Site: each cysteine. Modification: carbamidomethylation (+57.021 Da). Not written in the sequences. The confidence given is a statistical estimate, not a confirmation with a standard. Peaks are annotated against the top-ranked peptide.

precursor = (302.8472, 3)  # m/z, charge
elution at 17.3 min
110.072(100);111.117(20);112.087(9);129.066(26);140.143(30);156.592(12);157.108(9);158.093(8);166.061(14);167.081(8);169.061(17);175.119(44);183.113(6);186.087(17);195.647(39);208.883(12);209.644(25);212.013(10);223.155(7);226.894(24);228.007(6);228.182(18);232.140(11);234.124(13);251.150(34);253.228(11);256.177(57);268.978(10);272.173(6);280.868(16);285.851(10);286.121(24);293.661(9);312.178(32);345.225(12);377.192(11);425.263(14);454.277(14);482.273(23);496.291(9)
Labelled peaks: [(175.12, "y1 +R"), (312.18, "y2 +H"), (156.59, "y2²⁺"), (425.26, "y3 +L"), (256.18, "b2 +RV"), (482.27, "b4 +PE"), (157.11, "y1-H2O"), (158.09, "y1-NH3"), (228.18, "a2"), (454.28, "a4"), (110.07, "immonium H"), (112.09, "immonium R-NH3")]
Proposed sequence: RVPELHR
Reliability: 95%
Next best: -
Molecular formula: C39H67N15O10
Backbone bonds with an ion: 4 of 6
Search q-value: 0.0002
Precursor neutral mass: 905.520 Da
Order not shown by the fragments: R1-V2, P3-E4

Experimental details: The protease here was trypsin. Acquired on Q Exactive HF with HCD.